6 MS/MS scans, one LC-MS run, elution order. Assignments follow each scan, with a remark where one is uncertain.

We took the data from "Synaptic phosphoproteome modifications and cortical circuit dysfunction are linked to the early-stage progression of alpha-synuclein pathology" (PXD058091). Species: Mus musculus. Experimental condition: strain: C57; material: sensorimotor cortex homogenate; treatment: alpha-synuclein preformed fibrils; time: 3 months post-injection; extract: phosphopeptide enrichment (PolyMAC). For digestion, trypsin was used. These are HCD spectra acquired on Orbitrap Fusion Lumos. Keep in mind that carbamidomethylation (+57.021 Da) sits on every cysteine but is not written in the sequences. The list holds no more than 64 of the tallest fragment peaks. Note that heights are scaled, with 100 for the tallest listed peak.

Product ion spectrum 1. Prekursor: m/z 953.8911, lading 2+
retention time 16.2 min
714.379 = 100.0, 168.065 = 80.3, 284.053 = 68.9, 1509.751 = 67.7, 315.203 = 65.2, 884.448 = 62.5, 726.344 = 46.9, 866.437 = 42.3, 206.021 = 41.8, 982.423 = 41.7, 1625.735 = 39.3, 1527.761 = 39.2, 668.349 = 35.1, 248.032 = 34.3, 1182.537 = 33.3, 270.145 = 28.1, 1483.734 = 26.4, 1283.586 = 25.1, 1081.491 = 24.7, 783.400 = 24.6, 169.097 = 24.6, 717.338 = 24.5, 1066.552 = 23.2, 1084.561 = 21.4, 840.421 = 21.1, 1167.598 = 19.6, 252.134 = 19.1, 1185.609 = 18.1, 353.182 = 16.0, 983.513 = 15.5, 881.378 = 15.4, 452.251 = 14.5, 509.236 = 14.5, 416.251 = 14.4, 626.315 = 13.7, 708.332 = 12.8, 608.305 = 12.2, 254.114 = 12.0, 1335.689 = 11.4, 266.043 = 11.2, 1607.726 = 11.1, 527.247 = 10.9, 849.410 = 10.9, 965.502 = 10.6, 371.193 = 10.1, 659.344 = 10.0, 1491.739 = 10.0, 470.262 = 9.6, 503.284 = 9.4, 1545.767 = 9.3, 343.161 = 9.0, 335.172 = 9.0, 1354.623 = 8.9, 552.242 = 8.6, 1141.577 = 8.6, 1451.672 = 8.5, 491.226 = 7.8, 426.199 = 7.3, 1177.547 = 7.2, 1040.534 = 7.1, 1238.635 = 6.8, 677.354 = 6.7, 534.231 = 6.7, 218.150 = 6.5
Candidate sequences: no peptide assigned

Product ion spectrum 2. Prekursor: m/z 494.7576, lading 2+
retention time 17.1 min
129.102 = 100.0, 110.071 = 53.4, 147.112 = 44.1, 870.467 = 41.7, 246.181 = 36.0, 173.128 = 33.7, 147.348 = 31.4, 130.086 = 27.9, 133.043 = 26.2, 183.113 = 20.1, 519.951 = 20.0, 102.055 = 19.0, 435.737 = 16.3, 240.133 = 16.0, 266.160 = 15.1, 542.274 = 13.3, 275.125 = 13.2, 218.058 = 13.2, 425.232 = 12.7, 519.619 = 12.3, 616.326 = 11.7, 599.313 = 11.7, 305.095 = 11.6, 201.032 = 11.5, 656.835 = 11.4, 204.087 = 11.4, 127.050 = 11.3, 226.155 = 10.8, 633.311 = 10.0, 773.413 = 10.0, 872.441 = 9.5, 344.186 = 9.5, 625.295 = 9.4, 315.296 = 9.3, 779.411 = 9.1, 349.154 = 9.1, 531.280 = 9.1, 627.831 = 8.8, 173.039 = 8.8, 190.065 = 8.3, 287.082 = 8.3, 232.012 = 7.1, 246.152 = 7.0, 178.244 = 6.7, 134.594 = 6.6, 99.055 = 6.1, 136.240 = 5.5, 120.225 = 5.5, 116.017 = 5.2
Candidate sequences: none found

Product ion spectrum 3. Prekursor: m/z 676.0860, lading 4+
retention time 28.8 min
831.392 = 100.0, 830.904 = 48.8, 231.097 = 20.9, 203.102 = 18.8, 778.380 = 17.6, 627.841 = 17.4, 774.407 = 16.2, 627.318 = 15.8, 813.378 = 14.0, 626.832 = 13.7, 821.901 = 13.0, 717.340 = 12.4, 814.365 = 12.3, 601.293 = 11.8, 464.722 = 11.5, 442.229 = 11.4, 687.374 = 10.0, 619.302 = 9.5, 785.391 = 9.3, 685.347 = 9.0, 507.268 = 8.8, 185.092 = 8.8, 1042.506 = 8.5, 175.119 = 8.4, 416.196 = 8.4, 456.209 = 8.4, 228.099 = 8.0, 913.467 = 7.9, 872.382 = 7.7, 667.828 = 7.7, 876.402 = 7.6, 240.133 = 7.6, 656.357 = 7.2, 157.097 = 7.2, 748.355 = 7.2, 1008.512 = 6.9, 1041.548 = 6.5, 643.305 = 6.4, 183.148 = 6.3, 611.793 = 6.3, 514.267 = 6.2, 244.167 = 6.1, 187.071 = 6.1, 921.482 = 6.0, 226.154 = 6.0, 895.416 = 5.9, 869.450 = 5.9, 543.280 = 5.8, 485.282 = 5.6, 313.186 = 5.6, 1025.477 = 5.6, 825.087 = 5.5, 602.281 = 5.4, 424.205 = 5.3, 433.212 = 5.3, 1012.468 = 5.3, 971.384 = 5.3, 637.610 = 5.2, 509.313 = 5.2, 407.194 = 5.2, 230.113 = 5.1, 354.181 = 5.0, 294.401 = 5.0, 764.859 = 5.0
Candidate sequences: unidentified

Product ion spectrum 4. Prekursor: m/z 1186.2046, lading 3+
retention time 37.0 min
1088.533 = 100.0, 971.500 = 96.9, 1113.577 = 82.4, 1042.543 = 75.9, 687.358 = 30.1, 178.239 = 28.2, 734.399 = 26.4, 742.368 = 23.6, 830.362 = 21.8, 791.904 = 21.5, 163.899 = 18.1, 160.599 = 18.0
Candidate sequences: not identified

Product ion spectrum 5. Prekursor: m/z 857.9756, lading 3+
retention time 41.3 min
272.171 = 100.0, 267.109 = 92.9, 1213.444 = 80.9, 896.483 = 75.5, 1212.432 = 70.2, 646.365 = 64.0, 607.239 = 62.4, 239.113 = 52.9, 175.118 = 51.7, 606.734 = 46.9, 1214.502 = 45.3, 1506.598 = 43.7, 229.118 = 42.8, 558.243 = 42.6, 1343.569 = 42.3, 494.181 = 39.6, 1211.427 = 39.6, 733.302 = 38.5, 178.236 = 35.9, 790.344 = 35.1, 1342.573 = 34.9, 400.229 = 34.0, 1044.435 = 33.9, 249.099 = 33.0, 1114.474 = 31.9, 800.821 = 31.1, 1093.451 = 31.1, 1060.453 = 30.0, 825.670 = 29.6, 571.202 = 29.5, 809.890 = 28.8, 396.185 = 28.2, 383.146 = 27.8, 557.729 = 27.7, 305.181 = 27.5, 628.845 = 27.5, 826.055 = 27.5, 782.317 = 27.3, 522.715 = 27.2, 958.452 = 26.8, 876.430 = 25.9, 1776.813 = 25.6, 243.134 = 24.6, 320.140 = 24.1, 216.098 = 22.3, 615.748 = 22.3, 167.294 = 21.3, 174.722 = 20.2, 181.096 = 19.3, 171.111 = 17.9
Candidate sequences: {"HEAEDCKFS(ph)DDS(ph)DDDFVQPR": "fairly confident"}
Fragment assignments: 175.118 is y1; 272.171 is y2; 400.229 is y3; 646.365 is y5; 267.109 is b2; 249.099 is b2-H2O; 239.113 is a2

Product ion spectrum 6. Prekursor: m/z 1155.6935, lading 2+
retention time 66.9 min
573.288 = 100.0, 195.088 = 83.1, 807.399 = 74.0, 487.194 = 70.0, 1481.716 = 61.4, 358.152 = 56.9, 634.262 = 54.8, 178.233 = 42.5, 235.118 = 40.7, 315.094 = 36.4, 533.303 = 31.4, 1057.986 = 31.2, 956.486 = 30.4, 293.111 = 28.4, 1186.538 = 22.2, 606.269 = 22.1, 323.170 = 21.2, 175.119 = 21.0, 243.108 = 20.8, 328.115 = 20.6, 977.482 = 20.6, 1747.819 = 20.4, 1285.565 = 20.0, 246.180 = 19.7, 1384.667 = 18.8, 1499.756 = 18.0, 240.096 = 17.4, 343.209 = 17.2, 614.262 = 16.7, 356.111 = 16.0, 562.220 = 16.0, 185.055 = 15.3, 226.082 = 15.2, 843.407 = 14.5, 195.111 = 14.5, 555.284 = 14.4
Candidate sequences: unidentified